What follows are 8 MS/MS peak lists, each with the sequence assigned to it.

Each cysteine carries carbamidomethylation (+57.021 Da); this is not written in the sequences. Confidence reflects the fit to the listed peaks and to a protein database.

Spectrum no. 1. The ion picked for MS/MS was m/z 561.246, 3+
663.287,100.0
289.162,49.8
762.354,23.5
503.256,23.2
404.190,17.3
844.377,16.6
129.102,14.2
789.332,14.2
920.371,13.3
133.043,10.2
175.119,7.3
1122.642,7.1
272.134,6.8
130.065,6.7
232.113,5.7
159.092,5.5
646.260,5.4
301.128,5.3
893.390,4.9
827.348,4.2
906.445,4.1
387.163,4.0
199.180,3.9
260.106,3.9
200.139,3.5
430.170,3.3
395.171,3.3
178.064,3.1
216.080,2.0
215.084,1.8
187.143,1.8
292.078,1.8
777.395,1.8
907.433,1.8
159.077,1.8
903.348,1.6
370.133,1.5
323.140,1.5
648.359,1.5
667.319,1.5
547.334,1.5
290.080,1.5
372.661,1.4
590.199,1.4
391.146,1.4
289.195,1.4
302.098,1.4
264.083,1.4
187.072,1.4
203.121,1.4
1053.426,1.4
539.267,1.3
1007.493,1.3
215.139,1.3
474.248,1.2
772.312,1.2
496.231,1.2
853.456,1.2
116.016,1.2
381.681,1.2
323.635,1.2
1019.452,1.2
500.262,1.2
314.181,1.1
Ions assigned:
| m/z | ion |
|---|---|
| 133.04 | imm. C(cam) |
| 159.09 | imm. W |
| 175.12 | y1+ |
| 200.14 | b2+ |
| 232.11 | int VC-CO |
| 260.11 | int VC |
| 264.08 | int CM-CO |
| 272.13 | y2-NH3+ |
| 289.16 | y2+ |
| 290.08 | int EC |
| 292.08 | int CM |
| 301.13 | int NW |
| 314.18 | b3+ |
| 323.14 | y5-H2O++ |
| 323.64 | y5-NH3++ |
| 381.68 | y6++ |
| 387.16 | y3-NH3+ |
| 391.15 | int CMV |
| 395.17 | b6++ |
| 404.19 | y3+ |
| 430.17 | int NWE |
| 500.26 | b4+ |
| 503.26 | y4+ |
| 590.20 | int NWEC |
| 646.26 | y5-NH3+ |
| 663.29 | y5+ |
| 762.35 | y6+ |
| 772.31 | b6-NH3+ |
| 789.33 | b6+ |
| 893.39 | y7+ |
| 903.35 | b7-NH3+ |
| 920.37 | b7+ |
| 1019.45 | b8+ |
| 1053.43 | y8+ |
Call: AKNWECMVCVDNR
Confidence in the match: near certain, 98%
Monoisotopic mass: 1680.7171 Da
Explained intensity: 78%

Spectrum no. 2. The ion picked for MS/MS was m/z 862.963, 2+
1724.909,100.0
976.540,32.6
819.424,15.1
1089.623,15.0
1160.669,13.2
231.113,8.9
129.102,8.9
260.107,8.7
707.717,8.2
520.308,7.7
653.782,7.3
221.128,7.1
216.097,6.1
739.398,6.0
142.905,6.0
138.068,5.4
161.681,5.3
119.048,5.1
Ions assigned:
| m/z | ion |
|---|---|
| 129.10 | y1-H2O+ |
| 221.13 | a2+ |
| 231.11 | b2-H2O+ |
| 520.31 | y5+ |
| 976.54 | y9+ |
| 1089.62 | y10+ |
| 1160.67 | y11+ |
| 1724.91 | p+ |
Call: FTTSQAITQQVGSTKK
Confidence in the match: very likely, 90%
Monoisotopic mass: 1723.9105 Da
Explained intensity: 73%
Organism: Nematostella vectensis

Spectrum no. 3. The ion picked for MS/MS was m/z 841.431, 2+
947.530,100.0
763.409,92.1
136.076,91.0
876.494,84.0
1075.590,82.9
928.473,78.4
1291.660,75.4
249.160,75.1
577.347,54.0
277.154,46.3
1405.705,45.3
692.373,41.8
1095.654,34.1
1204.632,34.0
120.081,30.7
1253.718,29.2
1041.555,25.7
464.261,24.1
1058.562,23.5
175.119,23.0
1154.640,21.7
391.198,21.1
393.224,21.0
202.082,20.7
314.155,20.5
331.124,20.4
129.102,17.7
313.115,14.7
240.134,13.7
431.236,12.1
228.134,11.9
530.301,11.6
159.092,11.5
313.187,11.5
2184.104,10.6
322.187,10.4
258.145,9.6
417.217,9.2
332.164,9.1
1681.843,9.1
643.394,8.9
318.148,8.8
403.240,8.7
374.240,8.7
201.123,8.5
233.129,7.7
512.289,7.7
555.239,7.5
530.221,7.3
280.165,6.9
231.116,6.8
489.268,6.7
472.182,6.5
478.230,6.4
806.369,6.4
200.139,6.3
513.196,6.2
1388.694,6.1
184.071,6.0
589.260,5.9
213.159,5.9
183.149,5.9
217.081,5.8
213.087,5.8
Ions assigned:
| m/z | ion |
|---|---|
| 120.08 | imm. F |
| 136.08 | imm. Y |
| 175.12 | y1+ |
| 184.07 | int NS-H2O |
| 200.14 | int LN-CO |
| 202.08 | int NS |
| 217.08 | int SE |
| 228.13 | int LN |
| 249.16 | a2+ |
| 277.15 | b2+ |
| 313.12 | int NSE-H2O |
| 313.19 | int QAL |
| 322.19 | y2+ |
| 331.12 | int NSE |
| 391.20 | b3+ |
| 393.22 | y3+ |
| 464.26 | y4+ |
| 478.23 | b4+ |
| 577.35 | y5+ |
| 589.26 | b5-H2O+ |
| 692.37 | y6+ |
| 763.41 | y7+ |
| 806.37 | b7+ |
| 876.49 | y8+ |
| 947.53 | y9+ |
| 1058.56 | y10-NH3+ |
| 1075.59 | y10+ |
| 1204.63 | y11+ |
| 1291.66 | y12+ |
| 1405.71 | y13+ |
Call: YLNSEQALADLAAFR
Confidence in the match: near certain, 99%
Monoisotopic mass: 1680.8471 Da
Explained intensity: 71%
Organism: Nematostella vectensis

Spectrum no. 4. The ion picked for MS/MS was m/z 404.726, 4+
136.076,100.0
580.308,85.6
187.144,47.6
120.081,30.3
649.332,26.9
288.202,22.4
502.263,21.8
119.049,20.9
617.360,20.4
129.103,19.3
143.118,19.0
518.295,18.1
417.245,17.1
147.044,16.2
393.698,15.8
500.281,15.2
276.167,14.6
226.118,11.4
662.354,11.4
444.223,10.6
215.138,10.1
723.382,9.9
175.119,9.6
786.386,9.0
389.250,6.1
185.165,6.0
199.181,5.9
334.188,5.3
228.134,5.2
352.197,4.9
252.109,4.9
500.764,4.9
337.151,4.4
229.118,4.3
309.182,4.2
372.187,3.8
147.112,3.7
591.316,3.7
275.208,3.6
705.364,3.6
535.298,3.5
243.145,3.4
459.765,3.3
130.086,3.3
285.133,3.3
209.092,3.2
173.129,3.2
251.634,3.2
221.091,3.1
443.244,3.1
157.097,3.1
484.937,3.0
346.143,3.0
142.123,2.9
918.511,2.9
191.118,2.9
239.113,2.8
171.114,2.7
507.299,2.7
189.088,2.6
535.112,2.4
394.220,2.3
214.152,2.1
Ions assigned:
| m/z | ion |
|---|---|
| 129.10 | y1-H2O+ |
| 130.09 | y1-NH3+ |
| 136.08 | imm. Y |
| 147.11 | y1+ |
| 221.09 | b2+ |
| 275.21 | y2+ |
| 309.18 | y5++ |
| 334.19 | int HIT-H2O |
| 352.20 | int HIT |
| 372.19 | int ENK |
| 389.25 | y3+ |
| 459.77 | y8++ |
| 484.94 | y13+++ |
| 500.28 | y4-H2O+ |
| 507.30 | y9-H2O++ |
| 518.30 | y4+ |
| 617.36 | y5+ |
| 918.51 | y8+ |
Call: YGINHITSLVENKK
Confidence in the match: near certain, 99%
Monoisotopic mass: 1614.8730 Da
Explained intensity: 31%
Organism: Nematostella vectensis

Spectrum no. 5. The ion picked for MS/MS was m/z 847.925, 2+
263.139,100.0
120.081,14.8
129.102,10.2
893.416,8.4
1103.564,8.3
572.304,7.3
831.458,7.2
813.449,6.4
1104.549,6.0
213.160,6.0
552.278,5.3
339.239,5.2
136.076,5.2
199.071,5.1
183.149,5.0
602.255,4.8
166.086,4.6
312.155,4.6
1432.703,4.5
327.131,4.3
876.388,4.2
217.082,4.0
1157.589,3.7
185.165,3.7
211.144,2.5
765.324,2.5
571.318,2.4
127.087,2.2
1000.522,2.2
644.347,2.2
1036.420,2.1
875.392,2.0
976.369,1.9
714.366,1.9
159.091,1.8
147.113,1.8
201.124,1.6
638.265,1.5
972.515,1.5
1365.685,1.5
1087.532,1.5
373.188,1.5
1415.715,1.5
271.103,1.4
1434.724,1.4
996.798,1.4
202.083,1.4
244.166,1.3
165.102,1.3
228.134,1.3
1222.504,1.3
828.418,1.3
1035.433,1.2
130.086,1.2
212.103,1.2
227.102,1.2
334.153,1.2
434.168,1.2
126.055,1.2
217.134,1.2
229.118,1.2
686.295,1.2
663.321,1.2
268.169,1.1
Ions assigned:
| m/z | ion |
|---|---|
| 120.08 | imm. F |
| 136.08 | imm. Y |
| 166.09 | y1+ |
| 183.15 | int LP-CO |
| 199.07 | b2-H2O+ |
| 201.12 | int SL |
| 211.14 | int LP |
| 212.10 | int PN |
| 217.08 | b2+ |
| 263.14 | y2+ |
| 312.16 | b3-H2O+ |
| 327.13 | int PND |
| 339.24 | int PIK |
| 373.19 | y3-H2O+ |
| 602.26 | int PNDFQ |
| 813.45 | b7-H2O+ |
| 831.46 | b7+ |
| 1157.59 | b10+ |
| 1365.69 | y11+ |
| 1432.70 | b12+ |
Call: ESLPIKYPNDFQPF
Confidence in the match: very likely, 90%
Monoisotopic mass: 1693.8352 Da
Explained intensity: 62%
Organism: Nematostella vectensis

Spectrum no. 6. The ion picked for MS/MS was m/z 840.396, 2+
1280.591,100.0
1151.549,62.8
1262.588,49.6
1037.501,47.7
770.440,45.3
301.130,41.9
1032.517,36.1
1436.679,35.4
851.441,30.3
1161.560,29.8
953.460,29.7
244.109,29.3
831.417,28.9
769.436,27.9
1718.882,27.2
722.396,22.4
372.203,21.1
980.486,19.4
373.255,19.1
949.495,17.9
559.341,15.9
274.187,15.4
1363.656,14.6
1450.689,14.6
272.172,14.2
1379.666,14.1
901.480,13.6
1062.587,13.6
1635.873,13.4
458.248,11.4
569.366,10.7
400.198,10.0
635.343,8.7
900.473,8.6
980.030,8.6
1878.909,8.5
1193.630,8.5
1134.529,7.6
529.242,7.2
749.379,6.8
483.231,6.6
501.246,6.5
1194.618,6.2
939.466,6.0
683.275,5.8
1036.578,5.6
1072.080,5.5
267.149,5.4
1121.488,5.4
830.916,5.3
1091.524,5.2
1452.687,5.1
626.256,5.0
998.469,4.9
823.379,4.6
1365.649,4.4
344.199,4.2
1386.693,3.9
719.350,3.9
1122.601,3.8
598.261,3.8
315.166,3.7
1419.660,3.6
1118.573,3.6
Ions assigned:
| m/z | ion |
|---|---|
| 635.34 | y5+ |
| 749.38 | y6+ |
| 949.50 | y8+ |
| 1062.59 | y9+ |
| 1193.63 | y10+ |
| 1379.67 | y12+ |
Call: DANGEMLSLNPDLYK
Confidence in the match: very likely, 90%
Monoisotopic mass: 1678.7872 Da
Explained intensity: 7%

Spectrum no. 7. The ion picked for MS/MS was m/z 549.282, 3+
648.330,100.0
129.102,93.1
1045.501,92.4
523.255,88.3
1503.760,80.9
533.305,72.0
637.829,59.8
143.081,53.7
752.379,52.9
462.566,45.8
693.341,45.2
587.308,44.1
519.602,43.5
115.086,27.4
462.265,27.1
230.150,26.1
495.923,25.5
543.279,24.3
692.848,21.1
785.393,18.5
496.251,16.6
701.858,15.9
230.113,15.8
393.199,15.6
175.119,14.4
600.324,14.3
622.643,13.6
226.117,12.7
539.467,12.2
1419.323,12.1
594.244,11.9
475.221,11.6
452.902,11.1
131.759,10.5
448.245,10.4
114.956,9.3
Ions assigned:
| m/z | ion |
|---|---|
| 115.09 | a2+ |
| 143.08 | b2+ |
| 175.12 | y1+ |
| 226.12 | b3-H2O+ |
| 230.11 | int TQ |
| 230.15 | int TK |
| 393.20 | y7++ |
| 462.27 | y4+ |
| 523.26 | y9++ |
| 533.31 | y5+ |
| 543.28 | p-H2O+++ |
| 587.31 | y10++ |
| 637.83 | y11++ |
| 648.33 | y6+ |
| 692.85 | y12-H2O++ |
| 693.34 | y12-NH3++ |
| 701.86 | y12++ |
| 752.38 | y13++ |
| 785.39 | y7+ |
| 1045.50 | y9+ |
| 1503.76 | y13+ |
Call: AATQTKPYHDASVTR
Confidence in the match: near certain, 99%
Monoisotopic mass: 1644.8220 Da
Explained intensity: 73%

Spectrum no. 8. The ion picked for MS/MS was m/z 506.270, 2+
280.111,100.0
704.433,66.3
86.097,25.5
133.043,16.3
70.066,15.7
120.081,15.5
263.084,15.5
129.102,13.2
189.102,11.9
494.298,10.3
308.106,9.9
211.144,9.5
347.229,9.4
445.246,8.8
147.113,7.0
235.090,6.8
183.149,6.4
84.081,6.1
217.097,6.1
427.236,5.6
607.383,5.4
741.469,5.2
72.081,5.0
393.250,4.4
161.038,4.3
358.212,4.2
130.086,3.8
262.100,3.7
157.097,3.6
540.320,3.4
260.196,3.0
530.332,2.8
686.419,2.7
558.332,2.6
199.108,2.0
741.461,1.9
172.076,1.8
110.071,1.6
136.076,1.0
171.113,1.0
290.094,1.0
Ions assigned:
| m/z | ion |
|---|---|
| 70.07 | imm. P |
| 84.08 | imm. K-NH3 |
| 86.10 | imm. L/I |
| 120.08 | imm. F |
| 129.10 | y1-H2O+ |
| 130.09 | y1-NH3+ |
| 133.04 | a1+ |
| 147.11 | y1+ |
| 183.15 | int PL-CO |
| 211.14 | int PL |
| 260.20 | y2+ |
| 280.11 | a2+ |
| 290.09 | b2-H2O+ |
| 308.11 | b2+ |
| 347.23 | y3+ |
| 358.21 | int FPL |
| 445.25 | int PLFS |
| 494.30 | y4+ |
| 558.33 | int PLFSL |
| 607.38 | y5+ |
| 686.42 | y6-H2O+ |
| 704.43 | y6+ |
Call: CFPLFSLK
Confidence in the match: near certain, 99%
Monoisotopic mass: 1010.5259 Da
Explained intensity: 80%
Organism: Nematostella vectensis

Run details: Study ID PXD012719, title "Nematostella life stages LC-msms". Sample species: Nematostella vectensis. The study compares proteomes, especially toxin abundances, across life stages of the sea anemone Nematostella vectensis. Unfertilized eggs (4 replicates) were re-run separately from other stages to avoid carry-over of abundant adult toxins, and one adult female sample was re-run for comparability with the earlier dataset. The protein sample was treated with trypsin for digestion. Tandem mass spectra were obtained on Q Exactive. These are deconvoluted peaks, so an ion of higher charge, the precursor included, can appear at its 1+ m/z.